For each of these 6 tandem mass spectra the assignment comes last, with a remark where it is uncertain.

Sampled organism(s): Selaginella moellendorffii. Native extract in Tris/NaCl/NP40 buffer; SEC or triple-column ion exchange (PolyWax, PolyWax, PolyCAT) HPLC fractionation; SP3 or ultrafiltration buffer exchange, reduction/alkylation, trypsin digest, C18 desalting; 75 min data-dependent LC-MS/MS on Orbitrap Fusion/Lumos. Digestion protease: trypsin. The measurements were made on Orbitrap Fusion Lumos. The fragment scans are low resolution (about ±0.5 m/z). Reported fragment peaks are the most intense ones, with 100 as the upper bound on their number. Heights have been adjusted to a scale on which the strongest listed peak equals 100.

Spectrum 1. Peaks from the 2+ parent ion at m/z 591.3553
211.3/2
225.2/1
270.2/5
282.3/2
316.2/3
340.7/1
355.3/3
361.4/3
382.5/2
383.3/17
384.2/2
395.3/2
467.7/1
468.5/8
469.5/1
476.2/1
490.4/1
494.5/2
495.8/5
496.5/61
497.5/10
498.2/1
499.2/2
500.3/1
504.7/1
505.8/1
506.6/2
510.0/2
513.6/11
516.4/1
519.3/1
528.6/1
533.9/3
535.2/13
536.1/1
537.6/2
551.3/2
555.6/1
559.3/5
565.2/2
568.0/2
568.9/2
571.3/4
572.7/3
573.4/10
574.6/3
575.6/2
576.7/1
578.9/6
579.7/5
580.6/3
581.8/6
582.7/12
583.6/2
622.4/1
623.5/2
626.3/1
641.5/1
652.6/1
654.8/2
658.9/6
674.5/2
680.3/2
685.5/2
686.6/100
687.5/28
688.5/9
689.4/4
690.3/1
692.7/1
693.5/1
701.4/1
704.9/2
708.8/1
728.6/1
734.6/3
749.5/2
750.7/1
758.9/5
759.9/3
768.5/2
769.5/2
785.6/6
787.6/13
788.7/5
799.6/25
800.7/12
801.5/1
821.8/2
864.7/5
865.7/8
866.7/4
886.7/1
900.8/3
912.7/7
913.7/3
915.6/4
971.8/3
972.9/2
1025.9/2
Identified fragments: {"270.2": "b3", "355.3": "a4", "361.4": "y2", "383.3": "b4", "384.2": "b4+i", "496.5": "b5", "497.5": "b5+i", "513.6": "y8^2", "582.7": "prec-18^2", "674.5": "b7-18", "686.6": "y5", "687.5": "y5+i", "799.6": "y6", "800.7": "y6+i", "912.7": "y7", "913.7": "y7+i"}
Best candidate: GVLLIPVEWR [very high]

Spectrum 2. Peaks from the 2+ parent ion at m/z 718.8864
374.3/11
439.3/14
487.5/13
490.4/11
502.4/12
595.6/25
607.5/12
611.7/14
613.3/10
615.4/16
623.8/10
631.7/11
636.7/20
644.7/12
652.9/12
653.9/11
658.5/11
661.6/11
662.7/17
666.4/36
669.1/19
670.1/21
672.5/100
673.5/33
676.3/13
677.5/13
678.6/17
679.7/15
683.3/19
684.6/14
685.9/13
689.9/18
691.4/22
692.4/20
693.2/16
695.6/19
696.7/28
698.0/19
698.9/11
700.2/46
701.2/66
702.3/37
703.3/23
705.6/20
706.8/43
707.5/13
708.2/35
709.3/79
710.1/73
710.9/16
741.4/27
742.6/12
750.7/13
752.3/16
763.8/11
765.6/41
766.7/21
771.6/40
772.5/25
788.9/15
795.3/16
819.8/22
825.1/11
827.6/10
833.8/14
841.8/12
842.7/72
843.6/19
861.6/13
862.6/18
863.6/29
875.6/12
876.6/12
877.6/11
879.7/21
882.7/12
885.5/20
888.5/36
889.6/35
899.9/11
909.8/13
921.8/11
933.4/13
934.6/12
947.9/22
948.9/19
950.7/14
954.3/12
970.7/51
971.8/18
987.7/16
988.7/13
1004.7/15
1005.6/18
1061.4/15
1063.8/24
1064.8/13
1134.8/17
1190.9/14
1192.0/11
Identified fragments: {"374.3": "y3", "439.3": "a4", "487.5": "y4", "595.6": "b5", "615.4": "y5", "666.4": "b6", "672.5": "y6", "673.5": "y6+i", "765.6": "b7", "766.7": "b7+i", "771.6": "y7", "772.5": "y7+i", "842.7": "y8", "843.6": "y8+i", "950.7": "b9", "970.7": "y9", "971.8": "y9+i", "1063.8": "b10", "1064.8": "b10+i", "1134.8": "b11", "1190.9": "y11", "1192.0": "y11+i"}
Best candidate: VFGYQAVGQLAQR [very high]

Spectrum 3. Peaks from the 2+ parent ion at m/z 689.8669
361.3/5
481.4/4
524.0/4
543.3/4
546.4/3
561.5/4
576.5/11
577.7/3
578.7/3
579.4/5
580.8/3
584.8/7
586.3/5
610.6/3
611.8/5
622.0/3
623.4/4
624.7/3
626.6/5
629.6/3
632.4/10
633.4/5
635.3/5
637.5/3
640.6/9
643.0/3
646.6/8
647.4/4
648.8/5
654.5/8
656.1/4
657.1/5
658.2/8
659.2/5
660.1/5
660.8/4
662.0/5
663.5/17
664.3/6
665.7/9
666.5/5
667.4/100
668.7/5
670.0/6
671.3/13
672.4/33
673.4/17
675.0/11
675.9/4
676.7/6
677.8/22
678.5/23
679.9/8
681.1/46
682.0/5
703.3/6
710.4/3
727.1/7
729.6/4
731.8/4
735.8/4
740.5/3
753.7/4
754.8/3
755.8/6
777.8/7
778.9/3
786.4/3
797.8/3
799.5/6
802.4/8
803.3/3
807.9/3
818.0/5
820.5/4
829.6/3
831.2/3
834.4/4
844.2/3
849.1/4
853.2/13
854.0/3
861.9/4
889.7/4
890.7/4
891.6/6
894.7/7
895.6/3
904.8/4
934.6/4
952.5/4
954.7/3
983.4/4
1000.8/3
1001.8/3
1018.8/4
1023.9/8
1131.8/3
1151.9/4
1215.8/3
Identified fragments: {"361.3": "y3", "576.5": "y10^2", "646.6": "y6", "647.4": "y6+i", "681.1": "prec-18^2", "894.7": "y8", "895.6": "y8+i", "1018.8": "b9", "1023.9": "y9", "1131.8": "b10", "1151.9": "y10", "1215.8": "b11-17"}
Best candidate: LNQETM(ox)TAILTK [high]

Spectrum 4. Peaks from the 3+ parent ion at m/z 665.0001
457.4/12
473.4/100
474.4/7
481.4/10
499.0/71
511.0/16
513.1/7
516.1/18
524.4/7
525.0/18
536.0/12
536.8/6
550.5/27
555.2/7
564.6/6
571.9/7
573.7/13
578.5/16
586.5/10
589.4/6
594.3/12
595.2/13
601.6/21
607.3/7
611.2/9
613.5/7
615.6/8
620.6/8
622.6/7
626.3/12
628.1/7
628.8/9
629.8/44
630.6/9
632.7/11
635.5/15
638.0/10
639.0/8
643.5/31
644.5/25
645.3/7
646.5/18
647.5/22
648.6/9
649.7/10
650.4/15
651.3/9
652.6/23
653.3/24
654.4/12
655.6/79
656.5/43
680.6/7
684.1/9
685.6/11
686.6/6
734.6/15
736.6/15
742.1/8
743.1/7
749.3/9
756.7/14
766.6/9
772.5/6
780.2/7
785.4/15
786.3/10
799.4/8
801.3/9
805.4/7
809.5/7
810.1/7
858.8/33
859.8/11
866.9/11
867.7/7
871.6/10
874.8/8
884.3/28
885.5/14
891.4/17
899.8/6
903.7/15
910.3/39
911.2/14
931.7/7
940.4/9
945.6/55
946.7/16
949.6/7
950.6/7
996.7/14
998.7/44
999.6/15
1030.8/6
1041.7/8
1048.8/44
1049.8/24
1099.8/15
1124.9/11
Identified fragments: {"473.4": "y8^2", "525.0": "b10^2", "573.7": "b11^2", "680.6": "b13^2", "742.1": "y13^2", "749.3": "y6", "884.3": "y16^2", "945.6": "y8", "946.7": "y8+i", "949.6": "b9", "1048.8": "b10", "1049.8": "b10+i"}
Best candidate: LIGNLVHDSVPVDNDEEK [moderate]

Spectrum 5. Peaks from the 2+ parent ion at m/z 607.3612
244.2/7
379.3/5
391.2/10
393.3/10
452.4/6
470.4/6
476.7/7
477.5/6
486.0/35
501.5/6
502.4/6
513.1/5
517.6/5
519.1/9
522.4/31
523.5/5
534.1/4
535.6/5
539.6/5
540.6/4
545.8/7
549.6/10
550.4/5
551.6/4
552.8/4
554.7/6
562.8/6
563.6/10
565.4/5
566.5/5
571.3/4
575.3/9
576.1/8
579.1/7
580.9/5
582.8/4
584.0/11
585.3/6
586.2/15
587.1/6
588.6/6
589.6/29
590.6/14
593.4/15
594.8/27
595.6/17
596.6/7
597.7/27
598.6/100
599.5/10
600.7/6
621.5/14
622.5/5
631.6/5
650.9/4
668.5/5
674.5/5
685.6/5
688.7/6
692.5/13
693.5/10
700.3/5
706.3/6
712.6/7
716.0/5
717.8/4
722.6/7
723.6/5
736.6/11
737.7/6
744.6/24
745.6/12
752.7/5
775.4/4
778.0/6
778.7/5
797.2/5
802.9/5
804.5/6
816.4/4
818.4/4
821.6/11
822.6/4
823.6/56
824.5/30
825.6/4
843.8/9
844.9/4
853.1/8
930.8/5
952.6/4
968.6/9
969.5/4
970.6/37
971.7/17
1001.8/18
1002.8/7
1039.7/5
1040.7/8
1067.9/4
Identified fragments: {"470.4": "b5", "502.4": "y4", "565.4": "b6-18", "598.6": "prec-18^2", "712.6": "b7", "744.6": "y6", "745.6": "y6+i", "1001.8": "y9", "1002.8": "y9+i"}
Best candidate: LVASVIENQLK [very high]

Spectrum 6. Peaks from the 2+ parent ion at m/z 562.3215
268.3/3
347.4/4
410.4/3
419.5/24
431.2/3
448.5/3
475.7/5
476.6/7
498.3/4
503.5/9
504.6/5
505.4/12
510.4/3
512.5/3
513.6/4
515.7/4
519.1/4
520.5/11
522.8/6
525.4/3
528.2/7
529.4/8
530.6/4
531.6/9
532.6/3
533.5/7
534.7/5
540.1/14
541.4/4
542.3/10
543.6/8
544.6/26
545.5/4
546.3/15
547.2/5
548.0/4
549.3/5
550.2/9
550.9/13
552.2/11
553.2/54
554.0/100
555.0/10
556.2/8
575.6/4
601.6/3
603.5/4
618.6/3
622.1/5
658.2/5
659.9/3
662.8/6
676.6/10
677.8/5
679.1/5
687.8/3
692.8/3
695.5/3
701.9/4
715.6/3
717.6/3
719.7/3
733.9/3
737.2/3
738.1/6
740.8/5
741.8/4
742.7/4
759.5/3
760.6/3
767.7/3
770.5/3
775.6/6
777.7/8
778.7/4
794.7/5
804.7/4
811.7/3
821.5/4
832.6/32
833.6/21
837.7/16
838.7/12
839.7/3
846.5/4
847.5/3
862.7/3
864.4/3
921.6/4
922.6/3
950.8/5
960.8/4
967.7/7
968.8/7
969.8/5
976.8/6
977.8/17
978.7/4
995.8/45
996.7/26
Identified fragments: {"347.4": "y3", "448.5": "b4", "553.2": "prec-18^2", "575.6": "y5", "676.6": "y6", "760.6": "b7-17", "775.6": "y7", "777.7": "b7", "778.7": "b7+i", "832.6": "y8", "833.6": "y8+i", "977.8": "b9", "995.8": "y9", "996.7": "y9+i"}
Best candidate: KYGVTVESIK [very high]